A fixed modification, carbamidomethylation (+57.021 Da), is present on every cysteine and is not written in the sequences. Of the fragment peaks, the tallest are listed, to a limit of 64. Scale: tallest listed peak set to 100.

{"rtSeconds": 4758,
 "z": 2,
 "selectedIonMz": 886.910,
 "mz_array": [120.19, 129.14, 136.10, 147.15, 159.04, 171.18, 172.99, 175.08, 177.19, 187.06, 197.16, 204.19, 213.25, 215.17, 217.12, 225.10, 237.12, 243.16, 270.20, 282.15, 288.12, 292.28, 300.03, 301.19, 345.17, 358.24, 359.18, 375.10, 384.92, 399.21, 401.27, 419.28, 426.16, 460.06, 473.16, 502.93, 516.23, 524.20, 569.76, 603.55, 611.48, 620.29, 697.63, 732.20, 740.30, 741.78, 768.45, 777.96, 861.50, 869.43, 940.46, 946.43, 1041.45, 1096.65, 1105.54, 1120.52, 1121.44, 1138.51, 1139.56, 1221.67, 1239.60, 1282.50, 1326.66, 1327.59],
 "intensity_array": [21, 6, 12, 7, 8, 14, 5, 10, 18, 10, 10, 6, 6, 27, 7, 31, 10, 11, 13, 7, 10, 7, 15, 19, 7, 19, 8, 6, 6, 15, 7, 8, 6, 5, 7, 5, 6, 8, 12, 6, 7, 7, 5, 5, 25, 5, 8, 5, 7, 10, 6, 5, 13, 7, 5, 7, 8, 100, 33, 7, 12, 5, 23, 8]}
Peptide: ELGFSTPTAESEYWR
Confidence: secure, 99%
Alternatives: none
Monoisotopic mass: 1771.8053 Da
Protein match: Acetyl-CoA acetyltransferase (MSMEG_6008, A0R4Z5)
Protein's organism: Mycolicibacterium smegmatis
Order taken from the database: E1-L2, S11-E12, Y13-W14
Annotation: 120.19 [immonium F], 136.10 [immonium Y], 159.04 [immonium W], 175.08 [y1], 215.17 [a2], 225.10 [b2-H2O], 243.16 [b2], 282.15 [b3-H2O], 300.03 [b3], 419.28 [a4], 516.23 [b5-H2O], 524.20 [y3], 569.76 [y9++], 620.29 [y10++], 740.30 [y5], 869.43 [y6], 940.46 [y7], 1041.45 [y8], 1121.44 [y9-NH3], 1138.51 [y9], 1139.56 [y9 iso1], 1239.60 [y10], 1326.66 [y11], 1327.59 [y11 iso1]

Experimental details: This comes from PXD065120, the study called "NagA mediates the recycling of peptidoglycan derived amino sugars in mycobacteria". Sample organism: Mycolicibacterium smegmatis. Sample details: material: whole cells; medium: Middlebrook 7H9; time: mid-exponential phase (OD600 0.8); genotype: nagA deletion mutant. Cleaved with trypsin. MS used: Orbitrap Fusion. The fragment scans are low resolution (about ±0.5 m/z).